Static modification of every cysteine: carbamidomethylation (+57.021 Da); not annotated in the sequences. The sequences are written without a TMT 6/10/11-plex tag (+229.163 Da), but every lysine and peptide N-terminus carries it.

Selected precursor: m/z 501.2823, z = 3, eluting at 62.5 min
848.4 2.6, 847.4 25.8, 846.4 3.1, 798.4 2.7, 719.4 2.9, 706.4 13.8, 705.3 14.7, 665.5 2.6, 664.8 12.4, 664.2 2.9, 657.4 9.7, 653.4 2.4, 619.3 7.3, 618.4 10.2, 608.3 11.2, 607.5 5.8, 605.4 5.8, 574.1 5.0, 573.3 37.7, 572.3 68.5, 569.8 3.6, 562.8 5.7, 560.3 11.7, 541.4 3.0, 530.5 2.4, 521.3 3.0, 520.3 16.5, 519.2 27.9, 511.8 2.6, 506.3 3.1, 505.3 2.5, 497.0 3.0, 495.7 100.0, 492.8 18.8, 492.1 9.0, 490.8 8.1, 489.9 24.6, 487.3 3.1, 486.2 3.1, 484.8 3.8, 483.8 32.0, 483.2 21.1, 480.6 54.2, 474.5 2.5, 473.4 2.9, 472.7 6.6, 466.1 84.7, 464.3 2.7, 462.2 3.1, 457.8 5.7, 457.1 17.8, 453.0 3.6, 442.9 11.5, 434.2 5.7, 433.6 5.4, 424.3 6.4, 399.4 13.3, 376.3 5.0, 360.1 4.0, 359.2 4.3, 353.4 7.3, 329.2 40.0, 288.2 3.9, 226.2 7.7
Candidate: VTAAPQSVCALR (confidence 99%)
PTMs: only the fixed ones
Monoisotopic mass: 1500.8285 Da
Bond coverage: 8 of 11
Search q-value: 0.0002
Source protein: Alpha-2-macroglobulin (A2M, P01023)
Order not fixed by the main ion series: T2-A4, P5-Q6
Ion assignments: 288.2 = y2; 359.2 = y3; 519.2 = y4; 618.4 = y5; 705.3 = y6; 466.1 = y8 2+; 329.2 = b1; 399.4 = b6 2+; 442.9 = b7 2+; 608.3 = b10 2+; 664.8 = b11 2+; 473.4 = a3; 483.2 = b8-H2O 2+ or b3-H2O; 492.1 = b8 2+ or y9-H2O 2+; 572.3 = b4 or b9 2+

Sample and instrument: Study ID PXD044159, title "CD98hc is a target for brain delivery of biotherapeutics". The material is from Homo sapiens. The digesting enzyme was trypsin. Measured on Orbitrap Fusion (CID). Fragment masses are of low resolution, good to about 0.5 m/z.